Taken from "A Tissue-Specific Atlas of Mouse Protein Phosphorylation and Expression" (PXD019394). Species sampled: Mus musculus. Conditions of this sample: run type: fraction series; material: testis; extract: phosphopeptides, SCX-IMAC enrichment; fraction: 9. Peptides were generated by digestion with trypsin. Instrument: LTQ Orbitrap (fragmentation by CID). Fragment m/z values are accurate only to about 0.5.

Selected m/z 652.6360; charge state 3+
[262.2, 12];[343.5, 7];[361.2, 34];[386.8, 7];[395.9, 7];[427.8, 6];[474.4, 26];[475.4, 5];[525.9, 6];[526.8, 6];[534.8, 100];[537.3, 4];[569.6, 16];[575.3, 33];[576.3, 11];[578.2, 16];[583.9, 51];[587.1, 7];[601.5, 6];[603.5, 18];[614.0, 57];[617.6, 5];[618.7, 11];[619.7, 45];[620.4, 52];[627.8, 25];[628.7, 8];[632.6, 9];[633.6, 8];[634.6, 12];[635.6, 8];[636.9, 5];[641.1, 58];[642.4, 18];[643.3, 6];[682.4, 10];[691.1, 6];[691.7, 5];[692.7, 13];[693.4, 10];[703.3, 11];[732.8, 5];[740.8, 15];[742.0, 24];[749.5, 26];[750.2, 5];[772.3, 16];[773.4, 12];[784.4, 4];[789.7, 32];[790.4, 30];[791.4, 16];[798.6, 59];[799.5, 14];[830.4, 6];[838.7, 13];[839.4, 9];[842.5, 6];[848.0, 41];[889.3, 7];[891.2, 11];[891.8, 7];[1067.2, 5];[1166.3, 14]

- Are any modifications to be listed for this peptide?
  Yes, the peptide has phosphorylation on S5.

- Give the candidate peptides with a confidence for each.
  GRWES(ph)QQDVSQTLVSR (0.99)

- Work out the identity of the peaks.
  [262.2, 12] y2;[343.5, 7] ?;[361.2, 34] y3;[386.8, 7] ?;[395.9, 7] y7^2;[427.8, 6] b7-H3PO4^2;[474.4, 26] ?;[475.4, 5] ?;[525.9, 6] ?;[526.8, 6] ?;[534.8, 100] ?;[537.3, 4] ?;[569.6, 16] ?;[575.3, 33] y5;[576.3, 11] y5 M+1;[578.2, 16] b10-H3PO4^2;[583.9, 51] b9^2;[587.1, 7] ?;[601.5, 6] ?;[603.5, 18] ?;[614.0, 57] ?;[617.6, 5] ?;[618.7, 11] ?;[619.7, 45] ?;[620.4, 52] precursor-H3PO4^3;[627.8, 25] ?;[628.7, 8] ?;[632.6, 9] ?;[633.6, 8] ?;[634.6, 12] ?;[635.6, 8] ?;[636.9, 5] ?;[641.1, 58] ?;[642.4, 18] b11-H3PO4^2;[643.3, 6] ?;[682.4, 10] b11-H2O^2;[691.1, 6] ?;[691.7, 5] b11^2;[692.7, 13] b12-H3PO4^2;[693.4, 10] ?;[703.3, 11] y6;[732.8, 5] b12-H2O^2;[740.8, 15] ?;[742.0, 24] b12^2;[749.5, 26] b13-H3PO4^2;[750.2, 5] ?;[772.3, 16] ?;[773.4, 12] ?;[784.4, 4] ?;[789.7, 32] ?;[790.4, 30] y7;[791.4, 16] y7 M+1;[798.6, 59] b13^2;[799.5, 14] ?;[830.4, 6] ?;[838.7, 13] ?;[839.4, 9] ?;[842.5, 6] b15-H3PO4^2;[848.0, 41] b14^2;[889.3, 7] ?;[891.2, 11] b15^2;[891.8, 7] ?;[1067.2, 5] ?;[1166.3, 14] b9

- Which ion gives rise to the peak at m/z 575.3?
  m/z 575.3 is labelled y5, which refers to the last 5 residues (TLVSR), charge 1+.